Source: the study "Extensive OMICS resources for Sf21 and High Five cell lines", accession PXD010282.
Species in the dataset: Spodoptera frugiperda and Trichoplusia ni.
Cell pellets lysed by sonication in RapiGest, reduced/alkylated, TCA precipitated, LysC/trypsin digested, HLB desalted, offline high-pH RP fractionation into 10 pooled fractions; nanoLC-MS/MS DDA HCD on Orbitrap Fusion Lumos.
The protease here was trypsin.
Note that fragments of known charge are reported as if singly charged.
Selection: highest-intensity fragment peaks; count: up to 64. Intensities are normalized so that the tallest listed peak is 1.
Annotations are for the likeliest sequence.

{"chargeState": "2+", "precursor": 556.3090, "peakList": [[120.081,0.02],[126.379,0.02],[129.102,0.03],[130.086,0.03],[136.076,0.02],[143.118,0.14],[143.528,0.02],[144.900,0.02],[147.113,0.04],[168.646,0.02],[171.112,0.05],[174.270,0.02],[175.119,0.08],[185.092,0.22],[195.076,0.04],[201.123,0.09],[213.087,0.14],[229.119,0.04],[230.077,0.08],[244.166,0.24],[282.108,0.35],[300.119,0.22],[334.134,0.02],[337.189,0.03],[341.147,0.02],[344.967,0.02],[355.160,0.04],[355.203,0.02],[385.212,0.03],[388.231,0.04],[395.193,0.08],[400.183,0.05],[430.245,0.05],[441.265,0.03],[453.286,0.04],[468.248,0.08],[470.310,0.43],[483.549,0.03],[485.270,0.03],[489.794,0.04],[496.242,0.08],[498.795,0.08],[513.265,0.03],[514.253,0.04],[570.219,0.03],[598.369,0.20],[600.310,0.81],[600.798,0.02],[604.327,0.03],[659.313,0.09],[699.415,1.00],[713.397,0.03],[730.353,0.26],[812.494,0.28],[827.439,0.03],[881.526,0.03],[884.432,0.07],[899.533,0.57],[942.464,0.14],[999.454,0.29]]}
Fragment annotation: 175.119 y1 | 185.092 a2 | 195.076 b2-H2O | 201.123 internal-SL | 213.087 b2 | 282.108 b3-H2O | 300.119 b3 | 395.193 b4-H2O | 441.265 y8-H2O^2 | 453.286 y4-NH3 | 470.310 y4 | 489.794 y9-H2O^2 | 496.242 b5-H2O | 498.795 y9^2 | 514.253 b5 | 598.369 y5 | 699.415 y6 | 812.494 y7 | 881.526 y8-H2O | 899.533 y8
Top hit: DPSLTQPVVR, 99%
Mods: none
Precursor error: +0.1 ppm
Intensity explained: 57%
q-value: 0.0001
Order taken from the database: P7-V9